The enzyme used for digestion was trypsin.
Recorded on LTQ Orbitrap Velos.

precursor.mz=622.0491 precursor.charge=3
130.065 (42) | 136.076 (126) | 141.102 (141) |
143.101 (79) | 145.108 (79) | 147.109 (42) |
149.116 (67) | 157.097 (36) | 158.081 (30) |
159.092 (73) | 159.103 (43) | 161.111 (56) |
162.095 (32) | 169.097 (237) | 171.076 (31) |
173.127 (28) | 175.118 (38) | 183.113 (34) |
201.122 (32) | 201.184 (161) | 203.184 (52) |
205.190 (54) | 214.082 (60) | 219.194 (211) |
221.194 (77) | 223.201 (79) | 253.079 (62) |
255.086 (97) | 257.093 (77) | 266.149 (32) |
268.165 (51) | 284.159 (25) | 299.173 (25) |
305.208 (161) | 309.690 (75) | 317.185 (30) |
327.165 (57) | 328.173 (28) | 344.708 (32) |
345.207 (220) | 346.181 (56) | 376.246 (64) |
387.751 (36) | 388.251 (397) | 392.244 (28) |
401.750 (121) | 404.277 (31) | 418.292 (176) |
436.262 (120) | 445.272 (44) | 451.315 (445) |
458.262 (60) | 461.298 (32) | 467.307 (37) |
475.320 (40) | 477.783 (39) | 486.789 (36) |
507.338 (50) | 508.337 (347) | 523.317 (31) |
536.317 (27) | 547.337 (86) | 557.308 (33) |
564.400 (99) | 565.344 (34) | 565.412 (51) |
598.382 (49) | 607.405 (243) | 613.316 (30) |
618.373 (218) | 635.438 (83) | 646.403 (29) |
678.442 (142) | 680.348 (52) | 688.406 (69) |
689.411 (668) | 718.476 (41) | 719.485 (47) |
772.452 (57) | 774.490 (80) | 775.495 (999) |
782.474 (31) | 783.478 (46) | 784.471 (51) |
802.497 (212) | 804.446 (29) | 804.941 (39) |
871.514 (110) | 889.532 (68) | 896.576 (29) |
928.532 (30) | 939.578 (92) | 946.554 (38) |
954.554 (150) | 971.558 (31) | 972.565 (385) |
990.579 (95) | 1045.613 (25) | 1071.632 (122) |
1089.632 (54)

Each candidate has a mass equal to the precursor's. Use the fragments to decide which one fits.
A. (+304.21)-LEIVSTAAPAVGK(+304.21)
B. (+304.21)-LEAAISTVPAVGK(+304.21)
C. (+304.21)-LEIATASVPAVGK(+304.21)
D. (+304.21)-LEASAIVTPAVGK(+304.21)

Chosen: B ((+304.21)-LEAAISTVPAVGK(+304.21)). Matches (b and y ions) = 9 for A, 14 for B, 10 for C and 11 for D.

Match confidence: 99%
Ion assignments: {"775.495": "y5", "689.411": "b4", "451.315": "y1", "388.251": "y5 2+", "972.565": "b7-H2O", "508.337": "y2", "607.405": "y3", "169.097": "PA internal", "618.373": "b3", "802.497": "b5", "418.292": "b1", "678.442": "y4", "141.102": "PA-CO internal", "1071.632": "b8-H2O", "871.514": "b6-H2O", "990.579": "b7", "547.337": "b2", "889.532": "b6", "1089.632": "b8", "268.165": "VPA internal", "157.097": "VG internal", "183.113": "IS-H2O internal", "201.122": "IS internal", "173.127": "IS-CO internal", "1045.613": "y8-NH3"}